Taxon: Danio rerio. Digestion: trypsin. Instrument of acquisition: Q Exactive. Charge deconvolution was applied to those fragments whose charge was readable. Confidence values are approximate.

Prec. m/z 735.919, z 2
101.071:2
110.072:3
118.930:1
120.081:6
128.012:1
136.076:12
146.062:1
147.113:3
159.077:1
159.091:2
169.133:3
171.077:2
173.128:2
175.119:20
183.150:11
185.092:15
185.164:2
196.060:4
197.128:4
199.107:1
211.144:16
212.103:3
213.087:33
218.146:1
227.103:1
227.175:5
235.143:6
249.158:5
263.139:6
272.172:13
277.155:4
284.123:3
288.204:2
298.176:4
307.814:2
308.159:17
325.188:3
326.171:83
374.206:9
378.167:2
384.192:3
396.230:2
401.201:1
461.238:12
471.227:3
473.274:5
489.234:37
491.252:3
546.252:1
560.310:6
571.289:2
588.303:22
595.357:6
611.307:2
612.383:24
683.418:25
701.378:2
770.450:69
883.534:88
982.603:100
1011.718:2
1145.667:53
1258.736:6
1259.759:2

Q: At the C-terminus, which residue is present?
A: Arginine (R)

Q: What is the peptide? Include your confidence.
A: DPLYVLSAPNLLR (very high, 99%)

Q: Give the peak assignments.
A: 982.60 -> y9; 883.53 -> y8; 326.17 -> b3; 770.45 -> y7; 1145.67 -> y10; 489.23 -> b4; 213.09 -> b2; 683.42 -> y6; 612.38 -> y5; 588.30 -> b5; 175.12 -> y1; 308.16 -> b3-H2O; 211.14 -> int(PL); 185.09 -> a2; 136.08 -> imm Y; 461.24 -> a4; 183.15 -> int(PL-CO); 374.21 -> int(PLY); 235.14 -> int(YV-CO); 263.14 -> int(YV); 595.36 -> y5-NH3; 560.31 -> a5; 473.27 -> int(PLYV); 249.16 -> int(LY-CO); 227.18 -> int(LL); 298.18 -> a3; 277.16 -> int(LY); 325.19 -> int(PNL); 212.10 -> int(PN); 471.23 -> b4-H2O; 288.20 -> y2; 159.08 -> int(SA)